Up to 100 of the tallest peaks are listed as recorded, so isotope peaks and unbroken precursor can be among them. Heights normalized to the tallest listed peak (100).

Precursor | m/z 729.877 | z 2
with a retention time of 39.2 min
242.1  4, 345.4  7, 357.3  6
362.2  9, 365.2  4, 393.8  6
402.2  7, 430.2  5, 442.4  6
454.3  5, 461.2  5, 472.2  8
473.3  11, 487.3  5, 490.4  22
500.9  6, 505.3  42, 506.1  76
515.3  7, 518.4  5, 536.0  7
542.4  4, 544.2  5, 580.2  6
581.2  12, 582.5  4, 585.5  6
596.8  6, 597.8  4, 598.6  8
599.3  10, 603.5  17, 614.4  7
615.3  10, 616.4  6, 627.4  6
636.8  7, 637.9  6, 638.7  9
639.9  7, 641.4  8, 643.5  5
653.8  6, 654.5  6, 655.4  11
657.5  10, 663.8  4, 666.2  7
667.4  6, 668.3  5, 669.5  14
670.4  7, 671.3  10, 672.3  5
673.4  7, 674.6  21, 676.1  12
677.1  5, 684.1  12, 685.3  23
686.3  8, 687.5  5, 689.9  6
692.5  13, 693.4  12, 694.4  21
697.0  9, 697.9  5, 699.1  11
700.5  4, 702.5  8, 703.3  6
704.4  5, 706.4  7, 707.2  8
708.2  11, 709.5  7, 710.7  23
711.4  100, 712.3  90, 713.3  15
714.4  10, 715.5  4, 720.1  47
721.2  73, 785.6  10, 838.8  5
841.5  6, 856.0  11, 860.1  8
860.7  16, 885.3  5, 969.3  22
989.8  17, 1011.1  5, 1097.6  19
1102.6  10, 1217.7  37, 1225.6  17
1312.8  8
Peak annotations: 362.2 y3 +QSK | 490.4 y4 +Q | 603.5 y5 +L | 674.6 y6 +A | 860.7 y7 +E(cam) | 989.8 y8 +E | 1102.6 y9 +L | 1217.7 y10 +D | 242.1 b2 +LQ | 357.3 b3 +D | 599.3 b5 +LE | 785.6 b6 +E(cam) | 1097.6 b9 +ALQ | 1225.6 b10 +Q | 1312.8 b11 +S | 473.3 y4-NH3 | 585.5 y5-H2O | 657.5 y6-NH3 | 582.5 b5-NH3 | 442.4 a4 | 721.2 precursor-H2O(2+)
Candidate: LQDLEE(cam)ALQQSK (probable)
Mods: carbamidomethylation on E6; Formula: C61H103N17O24; Monoisotopic mass: 1457.7362 Da; Explained intensity: 26%; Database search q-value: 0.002; From protein: Keratin, type II cytoskeletal 1b (KRT77, Q7Z794); Taxon: Homo sapiens; Neutral mass: 1457.739 Da; Order taken from the database: L1-Q2

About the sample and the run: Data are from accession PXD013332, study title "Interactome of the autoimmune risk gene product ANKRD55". The biological material was derived from Homo sapiens. Conditions of this sample: strain: HEK293; material: cells; genotype: untransfected (mock); extract: nuclear extract, FLAG immunoprecipitate; method: nanoLC-MS/MS, LTQ Orbitrap XL, DDA CID. The sample was digested using trypsin. Ion dissociation was performed by CID. Fragments were measured at unit resolution, so match them within 0.5 m/z.